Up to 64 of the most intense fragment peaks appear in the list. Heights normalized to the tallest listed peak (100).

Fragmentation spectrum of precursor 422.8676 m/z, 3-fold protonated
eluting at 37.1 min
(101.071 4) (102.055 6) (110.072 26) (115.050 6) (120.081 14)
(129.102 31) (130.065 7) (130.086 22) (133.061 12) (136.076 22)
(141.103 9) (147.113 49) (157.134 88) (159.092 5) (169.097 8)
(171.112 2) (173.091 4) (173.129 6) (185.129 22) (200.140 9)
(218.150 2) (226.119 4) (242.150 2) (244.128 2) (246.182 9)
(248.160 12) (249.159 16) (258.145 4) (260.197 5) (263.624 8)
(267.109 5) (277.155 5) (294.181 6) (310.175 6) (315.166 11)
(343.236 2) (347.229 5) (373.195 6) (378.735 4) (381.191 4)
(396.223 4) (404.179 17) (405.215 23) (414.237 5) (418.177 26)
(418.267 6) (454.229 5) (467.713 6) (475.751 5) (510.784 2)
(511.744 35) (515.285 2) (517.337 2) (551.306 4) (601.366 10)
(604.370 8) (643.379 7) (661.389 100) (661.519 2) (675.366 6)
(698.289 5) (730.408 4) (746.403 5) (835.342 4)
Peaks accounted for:
133.061: y1
267.109: b2
698.289: b6
835.342: b7
418.177: b7(2+)
467.713: b8(2+)
115.050: y1-H2O
315.166: y3-H2O
414.237: y4-H2O
102.055: immonium E
110.072: immonium H
159.092: immonium W
Peptide: HETWSGHVISN
Match confidence: 90%
Calculated monoisotopic mass: 1265.5789 Da; Bond coverage: 5 of 10; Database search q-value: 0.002; From protein: Calcium-regulated heat stable protein 1 (Carhsp1, Q9CR86); Residues: 138-148; Species: Mus musculus; Observed mass: 1265.581 Da; Order not fixed by the main ion series: H1-E2, T3-G6, I9-S10

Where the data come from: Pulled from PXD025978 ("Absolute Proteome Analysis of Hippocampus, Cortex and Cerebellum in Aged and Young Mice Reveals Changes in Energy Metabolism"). Sample from Mus musculus. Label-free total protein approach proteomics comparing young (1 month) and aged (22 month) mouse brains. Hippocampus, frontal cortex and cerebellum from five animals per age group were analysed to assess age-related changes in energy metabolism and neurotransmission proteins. Sample details: strain: C57BL/10J; extract: SDS lysate, MED FASP LysC and trypsin digest. Proteins were proteolysed with trypsin. Spectra from Q Exactive HF, fragmentation method HCD.